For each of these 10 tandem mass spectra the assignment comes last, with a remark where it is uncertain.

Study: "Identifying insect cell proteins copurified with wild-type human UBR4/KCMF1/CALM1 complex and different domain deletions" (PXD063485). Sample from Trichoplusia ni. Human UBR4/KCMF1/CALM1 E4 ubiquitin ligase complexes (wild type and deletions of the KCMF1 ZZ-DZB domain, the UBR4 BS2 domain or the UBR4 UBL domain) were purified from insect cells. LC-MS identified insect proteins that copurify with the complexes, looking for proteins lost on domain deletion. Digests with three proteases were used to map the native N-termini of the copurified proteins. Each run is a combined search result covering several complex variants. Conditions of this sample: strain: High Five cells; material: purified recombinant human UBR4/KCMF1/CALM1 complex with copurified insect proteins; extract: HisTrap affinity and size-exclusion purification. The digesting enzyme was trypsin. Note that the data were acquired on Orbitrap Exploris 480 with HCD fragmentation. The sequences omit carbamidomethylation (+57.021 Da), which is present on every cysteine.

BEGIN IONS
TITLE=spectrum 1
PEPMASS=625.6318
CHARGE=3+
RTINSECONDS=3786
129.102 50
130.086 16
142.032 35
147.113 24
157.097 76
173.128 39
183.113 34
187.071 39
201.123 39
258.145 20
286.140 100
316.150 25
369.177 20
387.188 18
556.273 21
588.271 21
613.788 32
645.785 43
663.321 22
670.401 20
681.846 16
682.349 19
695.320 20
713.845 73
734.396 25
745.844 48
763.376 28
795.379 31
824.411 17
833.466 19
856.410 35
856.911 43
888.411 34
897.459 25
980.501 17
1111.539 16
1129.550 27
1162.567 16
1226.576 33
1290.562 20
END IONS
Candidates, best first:
* VGEVTVDMM[Oxidation]YGGM[Oxidation]RGIK: 60%
* VGEVTVDM[Oxidation]MYGGM[Oxidation]RGIK: 35%
Fragment annotation (best match): 129.102 a2 | 130.086 y1-NH3 | 147.113 y1 | 157.097 b2 | 173.128 int(VT-CO) | 183.113 int(VT-H2O) | 187.071 int(GE) | 201.123 int(VT) | 258.145 a3 | 286.140 b3 | 316.150 int(TVD) | 387.188 int(GEVT) | 556.273 y10-CH4SO++ | 588.271 y10++ | 613.788 y11-CH4SO++ | 645.785 y11++ | 663.321 y12-CH4SO++ | 670.401 y7-CH4SO | 695.320 y12++ | 713.845 y13-CH4SO++ | 734.396 y7 | 745.844 y13++ | 763.376 y14-CH4SO++ | 795.379 y14++ | 833.466 y8-CH4SO | 856.410 y16-CH4SO++ | 856.911 y16-CH4SO++ iso1 | 888.411 y16++ | 897.459 y8 | 980.501 y9-CH4SO | 1111.539 y10-CH4SO | 1290.562 y11

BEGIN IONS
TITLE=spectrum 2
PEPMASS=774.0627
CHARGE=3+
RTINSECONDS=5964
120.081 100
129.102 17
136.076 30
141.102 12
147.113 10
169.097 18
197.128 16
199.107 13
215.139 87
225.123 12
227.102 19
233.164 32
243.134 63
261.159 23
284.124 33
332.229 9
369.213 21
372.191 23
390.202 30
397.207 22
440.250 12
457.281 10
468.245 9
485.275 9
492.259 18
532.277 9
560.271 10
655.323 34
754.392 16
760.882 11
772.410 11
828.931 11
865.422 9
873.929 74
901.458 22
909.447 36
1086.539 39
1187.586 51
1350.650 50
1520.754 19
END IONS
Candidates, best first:
* ELFIAPEGLYTGQFVYCGKK: 99%
Mods: only the fixed ones
Fragment annotation: 120.081 imm(F) | 129.102 y1-H2O | 136.076 imm(Y) | 141.102 int(AP-CO) | 147.113 y1 | 169.097 int(AP) | 199.107 int(PE-CO) | 215.139 a2 | 225.123 b2-H2O | 227.102 int(PE) | 233.164 int(LF-CO) | 243.134 b2 | 261.159 int(LF) | 284.124 int(PEG) | 332.229 y3 | 372.191 b3-H2O | 390.202 b3 | 397.207 int(PEGL) | 485.275 b4-H2O | 492.259 y4 | 560.271 int(PEGLY) | 655.323 y5 | 754.392 y6 | 760.882 y13++ | 865.422 y15-NH3++ | 873.929 y15++ | 901.458 y7 | 909.447 y16++ | 1086.539 y9 | 1187.586 y10 | 1350.650 y11 | 1520.754 y13

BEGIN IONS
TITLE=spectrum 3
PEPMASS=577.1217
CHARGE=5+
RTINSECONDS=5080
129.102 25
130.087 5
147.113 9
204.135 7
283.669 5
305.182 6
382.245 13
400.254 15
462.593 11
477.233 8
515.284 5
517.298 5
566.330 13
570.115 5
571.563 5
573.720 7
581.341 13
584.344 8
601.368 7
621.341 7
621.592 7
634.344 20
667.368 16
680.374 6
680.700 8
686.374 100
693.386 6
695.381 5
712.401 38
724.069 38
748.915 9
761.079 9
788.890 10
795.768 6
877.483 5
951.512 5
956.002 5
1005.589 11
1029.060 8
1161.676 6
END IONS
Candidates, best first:
* KGLTPSQIGVMLRDSHGVAQVRFVTGK: 99%
Mods: none
Fragment annotation: 129.102 y1-H2O | 130.087 y1-NH3 | 147.113 y1 | 204.135 y2 | 283.669 b6-H2O++ | 305.182 y3 | 382.245 b4-H2O | 400.254 b4 | 462.593 y13+++ | 566.330 b6-H2O | 573.720 prec-NH3^5 | 581.341 y11++ | 584.344 b6 | 634.344 y17+++ | 667.368 y18+++ | 686.374 y19+++ | 693.386 y13++ | 712.401 b7 | 724.069 y20+++ | 748.915 b14++ | 795.768 y22+++ | 1005.589 y9 | 1029.060 y19++ | 1161.676 y11

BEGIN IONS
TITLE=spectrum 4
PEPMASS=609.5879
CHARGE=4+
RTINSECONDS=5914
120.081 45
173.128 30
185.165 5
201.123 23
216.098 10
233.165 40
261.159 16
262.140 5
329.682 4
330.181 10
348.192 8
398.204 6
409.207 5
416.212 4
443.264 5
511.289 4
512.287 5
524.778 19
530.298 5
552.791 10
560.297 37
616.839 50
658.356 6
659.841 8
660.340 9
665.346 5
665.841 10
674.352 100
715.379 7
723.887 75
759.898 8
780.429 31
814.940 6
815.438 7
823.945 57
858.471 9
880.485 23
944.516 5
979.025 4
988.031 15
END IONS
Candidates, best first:
* FLSISQLSLVDLAGSERTNRTK: 99%
Mods: none
Fragment annotation: 120.081 imm(F) | 173.128 int(LS-CO) | 201.123 int(LS) | 216.098 int(SQ) | 233.165 a2 | 261.159 b2 | 330.181 b3-H2O | 348.192 b3 | 416.212 int(SISQ) | 443.264 b4-H2O | 524.778 y9++ | 530.298 b5-H2O | 560.297 y10++ | 616.839 y11++ | 658.356 b6-H2O | 665.346 y12-H2O++ | 665.841 y12-NH3++ | 674.352 y12++ | 715.379 y13-NH3++ | 723.887 y13++ | 780.429 y14++ | 814.940 y15-H2O++ | 815.438 y15-NH3++ | 823.945 y15++ | 858.471 b8-H2O | 880.485 y16++ | 944.516 y17++ | 979.025 y18-H2O++ | 988.031 y18++

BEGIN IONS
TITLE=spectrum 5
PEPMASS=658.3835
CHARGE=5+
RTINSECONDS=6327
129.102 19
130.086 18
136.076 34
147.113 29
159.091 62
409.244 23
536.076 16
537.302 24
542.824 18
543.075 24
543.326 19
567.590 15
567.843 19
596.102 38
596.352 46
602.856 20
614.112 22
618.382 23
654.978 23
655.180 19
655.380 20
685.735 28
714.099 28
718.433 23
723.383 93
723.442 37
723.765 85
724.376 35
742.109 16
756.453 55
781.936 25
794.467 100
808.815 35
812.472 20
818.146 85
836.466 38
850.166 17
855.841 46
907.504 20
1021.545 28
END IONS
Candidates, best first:
* LDQRLARLLGVHTQTRPVIVNALWQYVK: 90%
Mods: none
Fragment annotation: 129.102 y1-H2O | 130.086 y1-NH3 | 136.076 imm(Y) | 147.113 y1 | 159.091 imm(W) | 409.244 y3 | 537.302 y4 | 618.382 b11++ | 654.978 prec-NH3^5 | 655.180 prec-NH3^5 iso1 | 655.380 prec-NH3^5 iso2 | 685.735 b18+++ | 723.383 y5 | 756.453 b20+++ | 794.467 b21+++ | 812.472 y21+++ | 818.146 b22+++ | 836.466 y6 | 855.841 b23+++ | 907.504 y7 | 1021.545 y8

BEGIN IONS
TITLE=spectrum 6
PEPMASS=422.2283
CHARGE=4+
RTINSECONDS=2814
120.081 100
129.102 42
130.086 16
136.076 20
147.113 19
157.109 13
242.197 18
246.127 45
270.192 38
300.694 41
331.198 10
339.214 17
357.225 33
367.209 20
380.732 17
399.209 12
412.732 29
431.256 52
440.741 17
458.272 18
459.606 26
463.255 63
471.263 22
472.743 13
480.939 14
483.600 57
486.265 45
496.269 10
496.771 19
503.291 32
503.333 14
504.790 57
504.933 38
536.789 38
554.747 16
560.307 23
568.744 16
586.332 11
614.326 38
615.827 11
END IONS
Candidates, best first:
* RISEQFTAM[Oxidation]FRRK: 99%
Mods: oxidation on M9
Fragment annotation: 120.081 imm(F) | 129.102 y1-H2O | 130.086 y1-NH3 | 147.113 y1 | 242.197 a2 | 270.192 b2 | 339.214 b3-H2O | 357.225 b3 | 380.732 y6-CH4SO++ | 412.732 y6++ | 431.256 y7-CH4SO++ | 458.272 a4 | 463.255 y7++ | 486.265 b4 | 504.790 y8-CH4SO++ | 536.789 y8++ | 586.332 a5 | 614.326 b5

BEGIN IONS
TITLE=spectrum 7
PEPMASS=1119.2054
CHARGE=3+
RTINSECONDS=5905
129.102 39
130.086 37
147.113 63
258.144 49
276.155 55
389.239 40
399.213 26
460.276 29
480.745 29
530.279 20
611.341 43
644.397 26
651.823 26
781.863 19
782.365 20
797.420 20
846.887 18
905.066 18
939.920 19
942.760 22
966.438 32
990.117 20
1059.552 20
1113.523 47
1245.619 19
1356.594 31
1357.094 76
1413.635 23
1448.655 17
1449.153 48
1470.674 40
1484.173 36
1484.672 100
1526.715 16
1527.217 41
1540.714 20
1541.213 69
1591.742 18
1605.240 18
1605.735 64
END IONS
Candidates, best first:
* RAFVHWYVGEGMEEGEFSEAREDLAALEK: 90%
Mods: none
Fragment annotation: 129.102 y1-H2O | 130.086 y1-NH3 | 147.113 y1 | 258.144 y2-H2O | 276.155 y2 | 389.239 y3 | 399.213 b6++ | 460.276 y4 | 480.745 b7++ | 530.279 b8++ | 611.341 b5 | 644.397 y6 | 651.823 b11++ | 781.863 b13++ | 782.365 b13++ iso1 | 797.420 b6 | 1059.552 b8 | 1113.523 prec-NH3+++ | 1245.619 b10 | 1356.594 b23++ | 1357.094 b23++ iso1 | 1448.655 b25++ | 1449.153 b25++ iso1 | 1484.173 b26++ | 1484.672 b26++ iso1 | 1540.714 b27++ | 1541.213 b27++ iso1 | 1605.240 b28++ | 1605.735 b28++ iso1

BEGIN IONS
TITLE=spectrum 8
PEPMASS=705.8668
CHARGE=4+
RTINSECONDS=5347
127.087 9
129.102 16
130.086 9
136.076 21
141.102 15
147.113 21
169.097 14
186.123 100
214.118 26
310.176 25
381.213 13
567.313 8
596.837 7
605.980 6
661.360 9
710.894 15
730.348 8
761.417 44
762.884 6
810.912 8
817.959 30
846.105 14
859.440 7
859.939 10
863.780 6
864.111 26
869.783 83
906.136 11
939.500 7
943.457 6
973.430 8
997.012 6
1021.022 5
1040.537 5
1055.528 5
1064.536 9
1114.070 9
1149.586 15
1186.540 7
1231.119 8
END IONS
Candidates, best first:
* NVASRNVSDNELTVEERNLLSVAYK: 99%
Mods: none
Fragment annotation: 129.102 y1-H2O | 130.086 y1-NH3 | 136.076 imm(Y) | 147.113 y1 | 186.123 a2 | 214.118 b2 | 310.176 y2 | 381.213 y3 | 567.313 y5 | 596.837 y10++ | 661.360 y11++ | 710.894 y12++ | 761.417 y13++ | 817.959 y14++ | 846.105 y22+++ | 869.783 y23+++ | 939.500 y16++ | 943.457 b9 | 997.012 y17++ | 1040.537 y18++ | 1186.540 b11

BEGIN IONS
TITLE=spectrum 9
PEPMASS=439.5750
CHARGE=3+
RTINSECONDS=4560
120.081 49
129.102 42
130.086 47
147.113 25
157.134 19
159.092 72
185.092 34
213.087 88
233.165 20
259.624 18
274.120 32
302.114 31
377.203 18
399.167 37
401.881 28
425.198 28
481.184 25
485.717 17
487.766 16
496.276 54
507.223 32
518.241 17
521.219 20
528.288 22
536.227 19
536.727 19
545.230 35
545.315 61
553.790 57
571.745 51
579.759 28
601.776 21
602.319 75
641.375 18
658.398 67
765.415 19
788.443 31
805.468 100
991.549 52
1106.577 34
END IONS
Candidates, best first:
* IPDWFLNRQK: 99%
Mods: none
Fragment annotation: 120.081 imm(F) | 129.102 y1-H2O | 130.086 y1-NH3 | 147.113 y1 | 159.092 imm(W) | 185.092 int(PD-CO) | 213.087 int(PD) | 274.120 int(DW-CO) | 302.114 int(DW) | 399.167 int(PDW) | 401.881 y9+++ | 487.766 y7-NH3++ | 496.276 y7++ | 528.288 y4-NH3 | 545.315 y4 | 553.790 y8++ | 602.319 y9++ | 641.375 y5-NH3 | 658.398 y5 | 788.443 y6-NH3 | 805.468 y6 | 991.549 y7 | 1106.577 y8

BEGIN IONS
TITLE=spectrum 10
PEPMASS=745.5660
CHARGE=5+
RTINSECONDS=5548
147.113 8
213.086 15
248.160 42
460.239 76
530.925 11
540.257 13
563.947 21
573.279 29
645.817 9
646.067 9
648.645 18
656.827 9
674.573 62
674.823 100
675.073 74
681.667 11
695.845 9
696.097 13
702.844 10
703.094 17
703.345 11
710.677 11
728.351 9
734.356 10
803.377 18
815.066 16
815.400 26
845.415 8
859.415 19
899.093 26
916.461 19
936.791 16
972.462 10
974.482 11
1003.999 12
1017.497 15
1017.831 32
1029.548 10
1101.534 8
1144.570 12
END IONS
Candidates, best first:
* LQEEERERRDNYVPEVSALEHDIIEVDPDTK: 99%
Mods: none
Fragment annotation: 147.113 y1 | 213.086 int(DP) | 248.160 y2 | 460.239 y4 | 540.257 b12+++ | 573.279 b13+++ | 648.645 b15+++ | 681.667 b16+++ | 710.677 b17+++ | 728.351 b11++ | 734.356 b18+++ | 803.377 y7 | 815.066 b20+++ | 815.400 b20+++ iso1 | 859.415 b13++ | 899.093 b22+++ | 916.461 y8 | 936.791 b23+++ | 972.462 b15++ | 974.482 b24+++ | 1003.999 y18++ | 1017.497 b25+++ | 1017.831 b25+++ iso1 | 1029.548 y9 | 1144.570 y10